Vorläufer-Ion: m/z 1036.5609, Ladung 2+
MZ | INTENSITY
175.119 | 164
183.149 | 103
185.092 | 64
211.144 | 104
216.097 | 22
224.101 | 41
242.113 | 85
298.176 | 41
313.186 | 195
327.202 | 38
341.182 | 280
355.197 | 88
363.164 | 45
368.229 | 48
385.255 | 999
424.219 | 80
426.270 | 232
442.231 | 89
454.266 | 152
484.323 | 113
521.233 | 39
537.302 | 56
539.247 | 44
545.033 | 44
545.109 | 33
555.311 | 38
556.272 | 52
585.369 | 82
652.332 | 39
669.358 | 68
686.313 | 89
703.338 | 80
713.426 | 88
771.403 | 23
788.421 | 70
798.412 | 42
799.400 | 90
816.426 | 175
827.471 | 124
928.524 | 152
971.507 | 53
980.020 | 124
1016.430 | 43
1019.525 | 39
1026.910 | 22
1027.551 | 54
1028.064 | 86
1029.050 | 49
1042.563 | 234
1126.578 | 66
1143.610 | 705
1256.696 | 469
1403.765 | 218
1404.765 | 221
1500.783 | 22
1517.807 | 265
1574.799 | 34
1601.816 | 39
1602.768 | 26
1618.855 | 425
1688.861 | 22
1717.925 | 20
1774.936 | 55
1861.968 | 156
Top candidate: IPSGVTNFITNTNQTVPLR (high, 99%)
PTMs: none
Elemental formula: C91H150N26O29
Calculated monoisotopic mass: 2071.1062 Da
Cleavages seen: 17 of 18
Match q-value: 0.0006
Assigned peaks:
175.119 y1
183.149 a2
185.092 int. PS
211.144 b2
216.097 int. TN
224.101 int. PSG-18
242.113 int. PSG
298.176 b3
327.202 a4
341.182 int. PSGV
355.197 b4
363.164 int. TNF
368.229 y3-17
385.255 y3
426.270 a5
442.231 int. PSGVT
454.266 b5
484.323 y4
537.302 b6-18
555.311 b6
556.272 int. PSGVTN
585.369 y5
652.332 b7-17
669.358 b7
713.426 y6
798.412 b8-18
799.400 b8-17
816.426 b8
827.471 y7
928.524 y8
971.507 y18-17^2+
980.020 y18^2+
1027.551 precursor-18^2+
1042.563 y9
1126.578 b11-18
1143.610 y10
1256.696 y11
1403.765 y12
1404.765 y12 iso1
1500.783 y13-17
1517.807 y13
1601.816 y14-17
1618.855 y14
1717.925 y15
1774.936 y16
1861.968 y17

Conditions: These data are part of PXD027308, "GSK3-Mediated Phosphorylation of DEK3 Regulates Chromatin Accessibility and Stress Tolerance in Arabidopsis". The analysed material came from Arabidopsis thaliana. Sample details: material: seedling nuclei; time: 10 days old; genotype: DEK3 T313D-GFP (phospho-mimic); treatment: GFP immunoprecipitation; extract: anti-GFP pull-down of cross-linked nuclear extract. Proteins were proteolysed with trypsin. Note that the data were acquired on Q Exactive with HCD fragmentation.